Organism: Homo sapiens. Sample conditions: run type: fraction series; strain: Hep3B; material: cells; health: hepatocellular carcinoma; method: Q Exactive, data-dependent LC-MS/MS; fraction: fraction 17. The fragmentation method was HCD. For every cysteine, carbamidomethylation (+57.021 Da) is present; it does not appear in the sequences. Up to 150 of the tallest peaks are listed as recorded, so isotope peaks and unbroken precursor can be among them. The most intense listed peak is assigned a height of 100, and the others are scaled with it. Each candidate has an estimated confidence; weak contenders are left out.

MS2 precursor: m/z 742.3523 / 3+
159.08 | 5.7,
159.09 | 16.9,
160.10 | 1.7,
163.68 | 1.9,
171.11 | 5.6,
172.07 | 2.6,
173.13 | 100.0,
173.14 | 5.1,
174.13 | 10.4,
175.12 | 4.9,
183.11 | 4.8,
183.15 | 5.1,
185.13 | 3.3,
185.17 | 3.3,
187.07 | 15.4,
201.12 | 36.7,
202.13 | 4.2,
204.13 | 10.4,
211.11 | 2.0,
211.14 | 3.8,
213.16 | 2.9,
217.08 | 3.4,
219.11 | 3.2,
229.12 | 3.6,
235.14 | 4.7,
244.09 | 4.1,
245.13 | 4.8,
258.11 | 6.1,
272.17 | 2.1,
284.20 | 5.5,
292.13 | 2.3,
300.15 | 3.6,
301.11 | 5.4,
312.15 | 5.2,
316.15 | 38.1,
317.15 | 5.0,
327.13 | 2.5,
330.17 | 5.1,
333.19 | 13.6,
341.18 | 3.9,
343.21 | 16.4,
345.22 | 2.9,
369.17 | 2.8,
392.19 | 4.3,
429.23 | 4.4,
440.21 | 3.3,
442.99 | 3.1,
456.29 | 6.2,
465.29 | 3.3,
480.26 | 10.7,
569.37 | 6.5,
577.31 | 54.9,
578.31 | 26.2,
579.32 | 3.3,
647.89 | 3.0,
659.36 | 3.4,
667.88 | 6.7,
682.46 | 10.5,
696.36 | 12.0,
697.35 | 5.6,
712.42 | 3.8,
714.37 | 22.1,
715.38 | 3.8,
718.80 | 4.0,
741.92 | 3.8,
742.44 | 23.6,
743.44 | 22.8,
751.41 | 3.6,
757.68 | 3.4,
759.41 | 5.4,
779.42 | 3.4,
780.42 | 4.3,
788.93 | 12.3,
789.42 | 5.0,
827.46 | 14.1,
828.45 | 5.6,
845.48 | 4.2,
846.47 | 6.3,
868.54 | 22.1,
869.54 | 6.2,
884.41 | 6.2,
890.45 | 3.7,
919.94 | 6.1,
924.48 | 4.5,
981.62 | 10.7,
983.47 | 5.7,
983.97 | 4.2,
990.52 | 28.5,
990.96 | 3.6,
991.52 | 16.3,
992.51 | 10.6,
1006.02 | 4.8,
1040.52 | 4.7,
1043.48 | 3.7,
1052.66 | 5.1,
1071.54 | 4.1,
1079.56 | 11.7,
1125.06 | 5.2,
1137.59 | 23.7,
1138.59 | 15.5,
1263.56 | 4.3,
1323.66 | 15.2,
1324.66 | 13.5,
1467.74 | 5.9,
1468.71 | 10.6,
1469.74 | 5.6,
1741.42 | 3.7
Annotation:
333.19,y2 +WK
480.26,y3 +F
577.31,y4 +P
714.37,y5 +H
827.46,y6 +I
990.52,y7 +Y
1137.59,y8 +F
1323.66,y9 +W
1467.74,y11 +GS
884.41,y14++ +GNE
919.94,y15++ +A
201.12,b2 +SL
316.15,b3 +D
697.35,y5-NH3
183.11,b2-H2O
369.17,b4-H2O
440.21,b5-H2O
173.13,a2
159.08,internal DA-CO
172.07,internal GN
187.07,internal DA
229.12,internal LD
244.09,internal NE
245.13,internal PF
258.11,internal DAA
300.15,internal LDA
301.11,internal GNE
159.09,imm W
160.10,imm W 13C
174.13,a2 13C
202.13,b2 13C
317.15,b3 13C
578.31,y4 13C
579.32,y4 13C2
715.38,y5 13C
991.52,y7 13C
992.51,y7 13C2
1138.59,y8 13C
1324.66,y9 13C
Top hit: SLDAAGNEGSWFYIHPFWK
P(correct): 0.99
Other contenders: none close
PTMs: none
Error: -1.2 ppm
Cleavages seen: 13 of 18
Taxon: Homo sapiens
Precursor neutral mass: 2224.035 Da
Residues the ladder does not order: S1-L2, G6-E8, G9-S10, W18-K19